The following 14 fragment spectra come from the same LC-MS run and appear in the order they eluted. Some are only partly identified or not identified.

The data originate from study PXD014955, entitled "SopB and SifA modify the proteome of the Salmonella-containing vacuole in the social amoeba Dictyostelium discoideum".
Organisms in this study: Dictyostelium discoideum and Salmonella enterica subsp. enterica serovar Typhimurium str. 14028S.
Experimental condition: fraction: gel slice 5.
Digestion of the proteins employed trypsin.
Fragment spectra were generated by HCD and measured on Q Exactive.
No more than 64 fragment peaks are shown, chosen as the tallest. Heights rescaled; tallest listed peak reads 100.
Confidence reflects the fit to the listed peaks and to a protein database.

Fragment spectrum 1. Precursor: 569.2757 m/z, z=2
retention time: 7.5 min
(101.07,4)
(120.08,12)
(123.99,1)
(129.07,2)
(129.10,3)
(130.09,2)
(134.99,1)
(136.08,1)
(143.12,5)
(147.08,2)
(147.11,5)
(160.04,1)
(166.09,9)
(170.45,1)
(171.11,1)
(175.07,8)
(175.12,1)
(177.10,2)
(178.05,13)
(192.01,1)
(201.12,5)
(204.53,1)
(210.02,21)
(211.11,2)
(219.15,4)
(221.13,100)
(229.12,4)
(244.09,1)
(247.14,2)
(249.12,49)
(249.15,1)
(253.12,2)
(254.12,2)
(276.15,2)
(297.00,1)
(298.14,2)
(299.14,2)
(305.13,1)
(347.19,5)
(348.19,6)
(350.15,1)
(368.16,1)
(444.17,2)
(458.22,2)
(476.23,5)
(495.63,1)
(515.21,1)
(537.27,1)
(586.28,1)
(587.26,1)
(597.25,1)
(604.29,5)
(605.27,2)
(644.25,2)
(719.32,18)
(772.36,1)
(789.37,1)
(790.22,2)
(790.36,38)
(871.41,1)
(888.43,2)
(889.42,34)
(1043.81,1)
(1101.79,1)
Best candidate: TFVAN[Deamidated]QEAEK - highly likely; else TFVANQ[Deamidated]EAEK - less likely
Calculated mass: 1136.5350 Da
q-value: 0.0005
Taxon: Dictyostelium discoideum
Precursor neutral mass: 1136.537 Da
Explained peaks for the leading candidate: {"Imm-Q": 101.07, "Imm-F": 120.08, "y1-H2O": 129.10, "y1-NH3": 130.09, "internal VA-CO": 143.12, "y1": 147.11, "internal VA": 171.11, "internal FV-CO": 219.15, "a2": 221.13, "internal N[Deamidated]Q": 244.09, "internal FV": 247.14, "b2": 249.12, "y2": 276.15, "y3": 347.19, "b3": 348.19, "internal AN[Deamidated]QE": 444.17, "y4-H2O": 458.22, "y4": 476.23, "y5-H2O": 586.28, "y5-NH3": 587.26, "y5": 604.29, "y6": 719.32, "y7": 790.36, "y8-H2O": 871.41, "y8": 889.42}

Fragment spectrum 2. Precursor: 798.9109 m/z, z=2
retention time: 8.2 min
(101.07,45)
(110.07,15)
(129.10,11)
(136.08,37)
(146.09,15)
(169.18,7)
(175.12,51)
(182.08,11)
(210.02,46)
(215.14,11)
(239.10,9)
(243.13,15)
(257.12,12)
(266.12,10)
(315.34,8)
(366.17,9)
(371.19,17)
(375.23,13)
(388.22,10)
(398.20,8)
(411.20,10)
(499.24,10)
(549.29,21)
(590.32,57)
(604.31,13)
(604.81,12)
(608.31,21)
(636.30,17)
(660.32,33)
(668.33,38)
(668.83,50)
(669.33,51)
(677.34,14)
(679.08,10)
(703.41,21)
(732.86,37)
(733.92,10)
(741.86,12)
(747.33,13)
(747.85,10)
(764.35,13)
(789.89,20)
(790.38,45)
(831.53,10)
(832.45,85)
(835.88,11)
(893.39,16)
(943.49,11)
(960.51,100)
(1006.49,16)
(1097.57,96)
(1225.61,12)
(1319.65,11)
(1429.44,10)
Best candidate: LEQQHQEISQSIR via the M+1 peak - almost certain
Calculated mass: 1594.8063 Da
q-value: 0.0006
Taxon: Dictyostelium discoideum
Precursor neutral mass: 1595.807 Da (M+1 peak)
Explained peaks: {"Imm-Q": 101.07, "Imm-H": 110.07, "y1": 175.12, "a2": 215.14, "b2": 243.13, "internal QQ": 257.12, "internal QH": 266.12, "b3": 371.19, "y3": 375.23, "b4": 499.24, "y9(2+)": 549.29, "y5": 590.32, "y10-H2O(2+)": 604.31, "y10-NH3(2+)": 604.81, "a5": 608.31, "b5": 636.30, "y11-H2O(2+)": 668.33, "y11-NH3(2+)": 668.83, "y11-NH3(2+) iso1": 669.33, "y11(2+)": 677.34, "y6": 703.41, "y12-H2O(2+)": 732.86, "y12(2+)": 741.86, "b6-NH3": 747.33, "b6": 764.35, "prec-NH3(2+)": 789.89, "y7": 832.45, "b7": 893.39, "y8-NH3": 943.49, "y8": 960.51, "b8": 1006.49, "y9": 1097.57, "y10": 1225.61}

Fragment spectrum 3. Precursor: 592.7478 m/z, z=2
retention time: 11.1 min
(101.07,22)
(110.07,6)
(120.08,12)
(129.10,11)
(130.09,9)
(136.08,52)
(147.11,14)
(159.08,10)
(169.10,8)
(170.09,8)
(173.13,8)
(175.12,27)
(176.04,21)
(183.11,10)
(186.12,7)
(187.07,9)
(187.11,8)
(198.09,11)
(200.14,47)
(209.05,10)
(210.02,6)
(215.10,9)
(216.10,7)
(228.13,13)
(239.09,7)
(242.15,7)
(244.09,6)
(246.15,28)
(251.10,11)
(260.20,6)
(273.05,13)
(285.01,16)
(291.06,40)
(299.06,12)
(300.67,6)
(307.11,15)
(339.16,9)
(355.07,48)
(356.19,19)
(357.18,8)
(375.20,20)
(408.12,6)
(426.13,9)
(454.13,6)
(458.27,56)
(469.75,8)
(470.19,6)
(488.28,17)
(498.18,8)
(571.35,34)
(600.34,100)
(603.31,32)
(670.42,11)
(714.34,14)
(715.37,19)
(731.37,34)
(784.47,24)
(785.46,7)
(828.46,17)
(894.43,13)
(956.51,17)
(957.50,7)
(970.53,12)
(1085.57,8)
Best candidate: [Formyl]-M[Oxidation]DYQDIEAR - highly likely
Calculated mass: 1183.4816 Da
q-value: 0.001
Taxon: Dictyostelium discoideum
Precursor neutral mass: 1183.481 Da
Explained peaks: {"Imm-Q": 101.07, "Imm-Y": 136.08, "y1": 175.12, "b1": 176.04, "y2": 246.15, "b2-H2O": 273.05, "b2": 291.06, "y6-H2O(2+)": 357.18, "y3": 375.20, "a3": 426.13, "b3": 454.13, "y4": 488.28, "y5": 603.31, "y6-NH3": 714.34, "y6": 731.37, "y7": 894.43}

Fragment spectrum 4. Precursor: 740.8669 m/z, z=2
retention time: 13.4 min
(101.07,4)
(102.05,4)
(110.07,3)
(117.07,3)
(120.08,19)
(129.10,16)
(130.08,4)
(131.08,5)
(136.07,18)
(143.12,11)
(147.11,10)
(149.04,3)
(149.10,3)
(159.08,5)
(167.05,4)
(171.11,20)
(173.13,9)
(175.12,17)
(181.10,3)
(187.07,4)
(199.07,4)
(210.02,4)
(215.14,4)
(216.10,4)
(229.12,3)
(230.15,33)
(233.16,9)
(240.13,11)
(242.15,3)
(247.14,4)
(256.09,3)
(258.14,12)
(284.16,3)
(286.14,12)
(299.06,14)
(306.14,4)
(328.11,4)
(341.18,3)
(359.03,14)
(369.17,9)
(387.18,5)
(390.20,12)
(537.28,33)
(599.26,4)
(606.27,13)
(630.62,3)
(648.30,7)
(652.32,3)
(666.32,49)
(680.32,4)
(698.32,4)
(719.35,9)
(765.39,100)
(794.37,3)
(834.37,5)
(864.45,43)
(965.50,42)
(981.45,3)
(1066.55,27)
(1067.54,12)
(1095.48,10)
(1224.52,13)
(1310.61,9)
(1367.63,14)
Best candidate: LGSET[Formyl]TVVEFTNR - highly likely
Calculated mass: 1479.7205 Da
Taxon: Dictyostelium discoideum
Precursor neutral mass: 1479.719 Da
Explained peaks: {"Imm-E": 102.05, "Imm-F": 120.08, "a2": 143.12, "b2": 171.11, "y1": 175.12, "internal TN": 216.10, "internal VE": 229.12, "a3": 230.15, "b3-H2O": 240.13, "b3": 258.14, "b4-H2O": 369.17, "b4": 387.18, "y3": 390.20, "y4": 537.28, "b6-H2O": 599.26, "y5-H2O": 648.30, "y5": 666.32, "y6": 765.39, "y7": 864.45, "y8": 965.50, "y11": 1310.61, "y12": 1367.63}

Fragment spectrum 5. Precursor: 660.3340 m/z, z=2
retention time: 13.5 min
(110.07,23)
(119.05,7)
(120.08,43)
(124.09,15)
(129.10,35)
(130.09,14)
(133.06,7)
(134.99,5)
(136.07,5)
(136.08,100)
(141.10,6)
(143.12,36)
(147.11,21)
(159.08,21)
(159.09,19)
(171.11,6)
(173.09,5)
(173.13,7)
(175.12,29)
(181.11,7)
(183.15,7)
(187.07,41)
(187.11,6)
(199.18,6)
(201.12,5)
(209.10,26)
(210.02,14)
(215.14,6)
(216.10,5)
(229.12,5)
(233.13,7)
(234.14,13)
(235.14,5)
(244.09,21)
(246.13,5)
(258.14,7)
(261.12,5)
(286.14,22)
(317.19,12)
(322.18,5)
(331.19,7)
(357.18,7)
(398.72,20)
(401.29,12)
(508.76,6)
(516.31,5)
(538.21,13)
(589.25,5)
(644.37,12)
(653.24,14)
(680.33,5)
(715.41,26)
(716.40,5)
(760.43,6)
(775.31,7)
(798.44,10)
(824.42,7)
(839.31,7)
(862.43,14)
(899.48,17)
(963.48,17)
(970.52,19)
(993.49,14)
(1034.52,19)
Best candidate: DAVATM[Oxidation]AQDILR - almost certain
Calculated mass: 1318.6551 Da
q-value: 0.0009
Taxon: Dictyostelium discoideum
Precursor neutral mass: 1318.653 Da
Peptide ends: one end was not made by the enzyme
Explained peaks: {"a2": 159.08, "y1": 175.12, "b2": 187.07, "a3": 258.14, "b3": 286.14, "b4": 357.18, "y3": 401.29, "y9-H2O(2+)": 508.76, "y4": 516.31, "y5": 644.37, "y6": 715.41, "y7-CH4SO": 798.44, "y8": 963.48, "y9": 1034.52}

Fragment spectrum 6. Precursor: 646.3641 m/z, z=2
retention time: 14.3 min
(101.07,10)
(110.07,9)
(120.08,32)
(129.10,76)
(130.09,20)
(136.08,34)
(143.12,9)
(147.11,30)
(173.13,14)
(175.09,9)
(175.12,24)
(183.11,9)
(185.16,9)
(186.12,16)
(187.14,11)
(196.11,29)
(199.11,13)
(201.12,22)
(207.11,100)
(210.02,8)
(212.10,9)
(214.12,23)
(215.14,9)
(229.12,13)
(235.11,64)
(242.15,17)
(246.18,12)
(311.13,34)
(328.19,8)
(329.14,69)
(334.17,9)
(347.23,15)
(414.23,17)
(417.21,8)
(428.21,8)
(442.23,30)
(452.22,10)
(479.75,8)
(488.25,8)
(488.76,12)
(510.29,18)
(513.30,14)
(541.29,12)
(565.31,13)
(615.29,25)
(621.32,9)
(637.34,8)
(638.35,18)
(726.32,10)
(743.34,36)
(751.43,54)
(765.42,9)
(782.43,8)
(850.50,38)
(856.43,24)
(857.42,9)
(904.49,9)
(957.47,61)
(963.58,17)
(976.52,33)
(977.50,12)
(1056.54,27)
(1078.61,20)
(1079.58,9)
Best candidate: [Formyl]-GKDLVLQYTVK - highly likely; else GK[Formyl]DLVLQYTVK - less likely
Calculated mass: 1290.7184 Da
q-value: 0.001
Taxon: Dictyostelium discoideum
Precursor neutral mass: 1290.714 Da
Explained peaks for the leading candidate: {"Imm-Q": 101.07, "y1-H2O": 129.10, "y1-NH3": 130.09, "Imm-Y": 136.08, "y1": 147.11, "a2": 186.12, "b2-H2O": 196.11, "b2": 214.12, "y2": 246.18, "b3-H2O": 311.13, "internal DLV": 328.19, "b3": 329.14, "y3": 347.23, "a4": 414.23, "b4": 442.23, "y4": 510.29, "a5": 513.30, "b5": 541.29, "y5-NH3": 621.32, "y5": 638.35, "y6": 751.43, "b7-NH3": 765.42, "b7": 782.43, "y7": 850.50, "y8": 963.58, "y9": 1078.61}

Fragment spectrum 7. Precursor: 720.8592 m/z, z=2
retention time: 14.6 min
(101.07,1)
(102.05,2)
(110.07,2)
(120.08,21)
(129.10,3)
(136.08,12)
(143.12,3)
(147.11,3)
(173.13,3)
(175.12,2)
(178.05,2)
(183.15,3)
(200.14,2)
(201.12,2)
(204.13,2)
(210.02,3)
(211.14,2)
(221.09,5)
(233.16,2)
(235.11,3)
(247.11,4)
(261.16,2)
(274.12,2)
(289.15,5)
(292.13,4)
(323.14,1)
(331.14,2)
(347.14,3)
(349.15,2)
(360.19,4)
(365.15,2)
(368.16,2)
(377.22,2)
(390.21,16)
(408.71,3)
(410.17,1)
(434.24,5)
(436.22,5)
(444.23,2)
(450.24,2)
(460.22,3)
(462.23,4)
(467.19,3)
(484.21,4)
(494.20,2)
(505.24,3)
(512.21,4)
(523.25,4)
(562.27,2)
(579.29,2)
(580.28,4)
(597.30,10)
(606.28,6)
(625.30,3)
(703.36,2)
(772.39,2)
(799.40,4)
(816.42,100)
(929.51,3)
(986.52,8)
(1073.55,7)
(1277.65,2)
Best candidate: no peptide assigned
Precursor neutral mass: 1439.704 Da

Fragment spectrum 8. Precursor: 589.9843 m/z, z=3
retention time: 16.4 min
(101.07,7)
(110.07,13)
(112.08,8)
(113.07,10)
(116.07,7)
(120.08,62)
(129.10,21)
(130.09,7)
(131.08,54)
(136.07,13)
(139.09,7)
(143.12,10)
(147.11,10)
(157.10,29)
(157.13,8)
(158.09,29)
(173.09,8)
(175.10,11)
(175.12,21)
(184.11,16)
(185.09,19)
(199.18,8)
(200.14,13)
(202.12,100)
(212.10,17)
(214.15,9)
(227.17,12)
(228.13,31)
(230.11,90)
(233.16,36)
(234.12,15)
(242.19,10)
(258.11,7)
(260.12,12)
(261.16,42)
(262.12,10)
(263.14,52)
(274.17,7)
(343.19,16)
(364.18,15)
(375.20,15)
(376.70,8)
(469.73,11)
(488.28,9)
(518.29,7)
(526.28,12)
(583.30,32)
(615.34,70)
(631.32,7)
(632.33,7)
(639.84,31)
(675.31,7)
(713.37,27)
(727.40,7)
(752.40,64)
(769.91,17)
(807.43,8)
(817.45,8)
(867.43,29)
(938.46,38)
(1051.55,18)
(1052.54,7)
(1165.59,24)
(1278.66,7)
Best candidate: [Carbamidomethyl]-TALFLNLADHPTIER - about even
Precursor neutral mass: 1766.931 Da
Explained peaks: {"Imm-H": 110.07, "Imm-F": 120.08, "a1": 131.08, "y1-NH3": 158.09, "y1": 175.12, "internal LN-CO": 200.14, "a2": 202.12, "b2-H2O": 212.10, "internal LN": 228.13, "b2": 230.11, "internal LF-CO": 233.16, "internal LF": 261.16, "b3": 343.19, "internal FLN": 375.20, "y6(2+)": 376.70, "y8(2+)": 469.73, "internal LFLN": 488.28, "y4": 518.29, "y9(2+)": 526.28, "y10(2+)": 583.30, "y5": 615.34, "y11-NH3(2+)": 631.32, "y11(2+)": 639.84, "y12(2+)": 713.37, "y6": 752.40, "y13(2+)": 769.91, "y7": 867.43, "y8": 938.46, "y9": 1051.55, "y10": 1165.59}

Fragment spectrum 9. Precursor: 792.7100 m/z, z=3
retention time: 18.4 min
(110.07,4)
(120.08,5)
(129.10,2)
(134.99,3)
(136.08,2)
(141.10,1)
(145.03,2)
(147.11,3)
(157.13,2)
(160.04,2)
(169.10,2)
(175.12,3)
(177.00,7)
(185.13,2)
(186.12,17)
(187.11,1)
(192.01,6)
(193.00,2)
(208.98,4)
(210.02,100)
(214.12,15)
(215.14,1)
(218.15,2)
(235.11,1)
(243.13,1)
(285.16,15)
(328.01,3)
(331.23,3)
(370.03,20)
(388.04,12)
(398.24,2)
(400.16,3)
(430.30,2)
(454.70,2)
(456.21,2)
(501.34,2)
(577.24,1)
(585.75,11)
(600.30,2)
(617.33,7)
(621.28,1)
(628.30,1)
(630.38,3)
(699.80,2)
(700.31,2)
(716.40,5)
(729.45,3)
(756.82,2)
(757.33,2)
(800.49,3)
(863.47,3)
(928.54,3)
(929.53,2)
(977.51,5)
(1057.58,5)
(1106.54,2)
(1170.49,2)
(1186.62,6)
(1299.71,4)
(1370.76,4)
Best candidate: DFHFLHNSGDVENFVNNTLR via the M+1 peak - highly likely
Calculated mass: 2374.1091 Da
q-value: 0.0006
Taxon: Dictyostelium discoideum
Precursor neutral mass: 2375.108 Da (M+1 peak)
Explained peaks: {"Imm-H": 110.07, "Imm-F": 120.08, "y1": 175.12, "y3-H2O(2+)": 186.12, "a2": 235.11, "b3": 400.16, "b7(2+)": 456.21, "b10-NH3(2+)": 577.24, "b10(2+)": 585.75, "y5-NH3": 600.30, "y5": 617.33, "b12(2+)": 699.80, "b12(2+) iso1": 700.31, "y6": 716.40, "b13(2+)": 756.82, "b13(2+) iso1": 757.33, "y7": 863.47, "y8": 977.51, "y9": 1106.54, "b10": 1170.49}

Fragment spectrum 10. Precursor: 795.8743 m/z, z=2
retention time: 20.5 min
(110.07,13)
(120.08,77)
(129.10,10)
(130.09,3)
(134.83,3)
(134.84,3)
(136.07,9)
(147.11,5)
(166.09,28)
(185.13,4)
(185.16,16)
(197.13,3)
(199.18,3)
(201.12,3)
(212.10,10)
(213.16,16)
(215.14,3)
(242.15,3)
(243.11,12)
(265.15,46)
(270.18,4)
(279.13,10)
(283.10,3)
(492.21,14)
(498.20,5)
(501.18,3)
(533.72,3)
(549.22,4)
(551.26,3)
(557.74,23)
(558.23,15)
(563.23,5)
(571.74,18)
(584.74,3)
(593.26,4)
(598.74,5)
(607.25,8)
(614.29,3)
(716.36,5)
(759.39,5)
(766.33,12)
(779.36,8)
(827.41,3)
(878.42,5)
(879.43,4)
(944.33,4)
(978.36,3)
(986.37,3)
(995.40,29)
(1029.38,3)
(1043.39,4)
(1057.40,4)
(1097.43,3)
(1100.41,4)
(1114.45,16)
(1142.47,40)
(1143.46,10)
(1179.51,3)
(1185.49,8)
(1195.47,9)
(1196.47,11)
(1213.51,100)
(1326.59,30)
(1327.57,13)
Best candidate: GVIDDHEDNFAIVF - almost certain
Calculated mass: 1589.7362 Da
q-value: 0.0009
Taxon: Dictyostelium discoideum
Precursor neutral mass: 1589.734 Da
Peptide ends: one end was not made by the enzyme
Explained peaks: {"Imm-H": 110.07, "Imm-F": 120.08, "a2": 129.10, "y1": 166.09, "internal AI": 185.13, "internal VI-CO": 185.16, "internal VI": 213.16, "y2": 265.15, "b3": 270.18, "b9(2+)": 498.20, "b10-NH3(2+)": 563.23, "b10(2+)": 571.74, "b11-NH3(2+)": 598.74, "b11(2+)": 607.25, "b7": 766.33, "b9": 995.40, "b10": 1142.47, "b11-NH3": 1196.47, "b11": 1213.51, "b12": 1326.59}

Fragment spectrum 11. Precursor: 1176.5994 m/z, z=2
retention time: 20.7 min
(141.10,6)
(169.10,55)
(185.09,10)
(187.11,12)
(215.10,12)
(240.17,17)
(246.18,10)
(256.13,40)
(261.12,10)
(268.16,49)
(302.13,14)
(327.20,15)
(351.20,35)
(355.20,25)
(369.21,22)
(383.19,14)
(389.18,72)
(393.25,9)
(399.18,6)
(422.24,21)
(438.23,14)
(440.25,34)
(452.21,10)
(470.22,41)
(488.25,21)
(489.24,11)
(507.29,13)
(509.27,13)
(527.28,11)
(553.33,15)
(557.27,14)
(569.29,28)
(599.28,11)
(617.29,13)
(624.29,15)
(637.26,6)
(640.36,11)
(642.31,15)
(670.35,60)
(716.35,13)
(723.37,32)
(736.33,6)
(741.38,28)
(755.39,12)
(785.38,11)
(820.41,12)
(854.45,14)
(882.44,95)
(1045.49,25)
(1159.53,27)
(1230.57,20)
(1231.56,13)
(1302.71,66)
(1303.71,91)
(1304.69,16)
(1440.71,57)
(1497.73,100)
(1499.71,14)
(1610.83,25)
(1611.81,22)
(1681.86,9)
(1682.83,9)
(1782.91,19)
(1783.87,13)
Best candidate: DVSPAVTAIGPIANYPDYNFVK via the M+1 peak - almost certain
Calculated mass: 2350.1845 Da
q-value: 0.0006
Taxon: Dictyostelium discoideum
Precursor neutral mass: 2351.184 Da (M+1 peak)
Explained peaks: {"internal PA-CO": 141.10, "internal PA": 169.10, "internal SP": 185.09, "a2": 187.11, "b2": 215.10, "y2": 246.18, "internal SPA": 256.13, "internal YP": 261.12, "internal PAV": 268.16, "b3": 302.13, "internal VSPA": 355.20, "internal PAVT": 369.21, "y3": 393.25, "b4": 399.18, "internal PAVTA": 440.25, "b5-H2O": 452.21, "b5": 470.22, "y4": 507.29, "internal PAVTAI": 553.33, "b6": 569.29, "internal PDYNF": 637.26, "b8-H2O": 723.37, "internal PDYNFV": 736.33, "b8": 741.38, "y6": 785.38, "b9": 854.45, "y7": 882.44, "y8": 1045.49, "y9": 1159.53, "y10": 1230.57, "y12": 1440.71, "y13": 1497.73, "y14": 1610.83, "b17": 1681.86, "y16": 1782.91}

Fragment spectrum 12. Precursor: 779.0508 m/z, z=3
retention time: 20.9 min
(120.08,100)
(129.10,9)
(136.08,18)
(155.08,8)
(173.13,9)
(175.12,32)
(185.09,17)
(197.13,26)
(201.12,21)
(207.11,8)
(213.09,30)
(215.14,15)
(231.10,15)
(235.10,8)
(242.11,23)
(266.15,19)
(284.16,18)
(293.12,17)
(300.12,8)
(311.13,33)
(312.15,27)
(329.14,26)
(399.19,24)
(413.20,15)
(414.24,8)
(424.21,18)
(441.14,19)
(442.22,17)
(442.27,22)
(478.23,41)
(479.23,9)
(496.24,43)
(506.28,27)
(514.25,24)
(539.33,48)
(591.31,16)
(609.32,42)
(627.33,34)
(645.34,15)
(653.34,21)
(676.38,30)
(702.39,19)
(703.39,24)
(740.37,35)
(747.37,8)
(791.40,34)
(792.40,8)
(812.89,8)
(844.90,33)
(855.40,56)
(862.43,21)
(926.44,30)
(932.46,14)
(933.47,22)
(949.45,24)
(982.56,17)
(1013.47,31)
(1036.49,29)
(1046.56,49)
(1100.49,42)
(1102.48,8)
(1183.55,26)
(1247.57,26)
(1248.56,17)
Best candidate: ETVTTIPGSSIFSSADSFAM[Oxidation]IR via the M+2 peak - almost certain
Calculated mass: 2332.1257 Da
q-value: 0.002
Taxon: Dictyostelium discoideum
Precursor neutral mass: 2334.131 Da (M+2 peak)
Explained peaks: {"Imm-F": 120.08, "y1": 175.12, "b2-H2O": 213.09, "b2": 231.10, "internal PGS": 242.11, "b3-H2O": 312.15, "internal PGSS": 329.14, "b4-H2O": 413.20, "internal PGSSI": 442.22, "y4-CH4SO": 442.27, "internal FAM[Oxidation]I": 479.23, "y4": 506.28, "b5-H2O": 514.25, "b6-H2O": 627.33, "b6": 645.34, "y5": 653.34, "y6-CH4SO": 676.38, "y6": 740.37, "y7-CH4SO": 791.40, "y16(2+)": 844.90, "y7": 855.40, "y8": 926.44, "y9": 1013.47, "y10": 1100.49, "y11": 1247.57}

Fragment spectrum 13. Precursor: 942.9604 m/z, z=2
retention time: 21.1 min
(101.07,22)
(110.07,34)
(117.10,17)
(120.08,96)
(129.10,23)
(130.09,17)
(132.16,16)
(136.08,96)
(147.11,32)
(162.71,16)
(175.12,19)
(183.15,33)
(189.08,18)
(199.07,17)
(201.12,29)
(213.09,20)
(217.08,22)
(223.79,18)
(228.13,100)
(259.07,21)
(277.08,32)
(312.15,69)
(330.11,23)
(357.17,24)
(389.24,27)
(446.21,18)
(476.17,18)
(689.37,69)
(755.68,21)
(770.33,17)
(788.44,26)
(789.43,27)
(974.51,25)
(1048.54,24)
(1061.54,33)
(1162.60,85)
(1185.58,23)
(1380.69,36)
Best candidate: VQEM[Oxidation]AFTSWVNSVLEK via the M+1 peak - highly likely
Calculated mass: 1882.9135 Da
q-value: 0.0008
Taxon: Dictyostelium discoideum
Precursor neutral mass: 1883.906 Da (M+1 peak)
Explained peaks: {"Imm-Q": 101.07, "Imm-F": 120.08, "y1-H2O": 129.10, "y1-NH3": 130.09, "y1": 147.11, "b2": 228.13, "b3": 357.17, "y3": 389.24, "internal QEM[Oxidation]A": 476.17, "y6": 689.37, "y7": 788.44, "y8": 974.51, "y9": 1061.54, "y10": 1162.60, "y12": 1380.69}

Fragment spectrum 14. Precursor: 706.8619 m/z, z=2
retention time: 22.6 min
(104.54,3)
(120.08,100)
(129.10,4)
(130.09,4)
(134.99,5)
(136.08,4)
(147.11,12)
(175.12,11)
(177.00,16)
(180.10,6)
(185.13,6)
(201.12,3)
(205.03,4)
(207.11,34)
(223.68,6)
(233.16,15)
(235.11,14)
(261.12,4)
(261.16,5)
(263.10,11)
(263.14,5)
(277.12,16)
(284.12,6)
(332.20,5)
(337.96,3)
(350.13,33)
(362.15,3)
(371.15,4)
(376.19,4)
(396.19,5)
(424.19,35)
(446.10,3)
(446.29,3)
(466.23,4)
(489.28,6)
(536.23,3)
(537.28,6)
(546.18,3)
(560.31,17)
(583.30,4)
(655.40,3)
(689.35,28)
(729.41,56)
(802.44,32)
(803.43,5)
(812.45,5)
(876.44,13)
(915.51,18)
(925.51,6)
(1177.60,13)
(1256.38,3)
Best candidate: SFDFLLEALNSR via the M+1 peak - highly likely
Calculated mass: 1410.7143 Da
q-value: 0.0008
Taxon: Dictyostelium discoideum
Precursor neutral mass: 1411.709 Da (M+1 peak)
Explained peaks: {"Imm-F": 120.08, "y1": 175.12, "internal AL": 185.13, "a2": 207.11, "internal FL-CO": 233.16, "b2": 235.11, "internal FL": 261.16, "internal FD": 263.10, "b3": 350.13, "y3": 376.19, "y4": 489.28, "y5": 560.31, "y6": 689.35, "y7": 802.44, "y8": 915.51, "y10": 1177.60}